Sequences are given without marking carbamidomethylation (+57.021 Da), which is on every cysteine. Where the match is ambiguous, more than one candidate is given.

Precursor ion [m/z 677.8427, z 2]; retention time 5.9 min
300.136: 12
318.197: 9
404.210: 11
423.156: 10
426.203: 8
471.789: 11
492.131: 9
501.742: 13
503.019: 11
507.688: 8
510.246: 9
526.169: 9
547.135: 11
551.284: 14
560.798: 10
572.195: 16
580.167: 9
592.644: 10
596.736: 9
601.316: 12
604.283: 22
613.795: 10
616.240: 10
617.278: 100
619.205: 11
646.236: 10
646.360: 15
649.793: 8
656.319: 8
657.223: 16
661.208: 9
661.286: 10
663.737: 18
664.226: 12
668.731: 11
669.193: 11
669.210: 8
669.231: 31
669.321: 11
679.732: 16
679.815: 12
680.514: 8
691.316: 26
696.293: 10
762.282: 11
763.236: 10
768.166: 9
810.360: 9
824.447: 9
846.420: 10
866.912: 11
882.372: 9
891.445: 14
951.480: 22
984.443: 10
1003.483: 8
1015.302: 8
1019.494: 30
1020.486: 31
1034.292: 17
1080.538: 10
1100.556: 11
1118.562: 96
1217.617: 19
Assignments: y3+ +QEK 404.21 | y5+ +AE 604.28 | y6+ +S 691.32 | y8+ +SI 891.45 | y9+ +Q 1019.49 | y9++ 510.25 | y10+ +V 1118.56 | y11+ +V 1217.62 | b5+ 551.28 | b9+ 951.48 | y9-NH3++ 501.74 | y10-H2O+ 1100.56 | b3-H2O+ 318.20 | b6-H2O+ 646.36 | parent-NH3++ 669.32
First choice: HVVQSISAEQEK
Match probability: 0.99
Molecular formula: C57H95N17O21
Calculated monoisotopic mass: 1353.6888 Da
Precursor mass error: -13.3 ppm
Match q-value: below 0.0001
Neutral mass: 1353.671 Da

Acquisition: Sample details: organism: Macaca fascicularis; material: sperm. The enzyme used for digestion was trypsin. Tandem mass spectra were obtained on timsTOF Pro.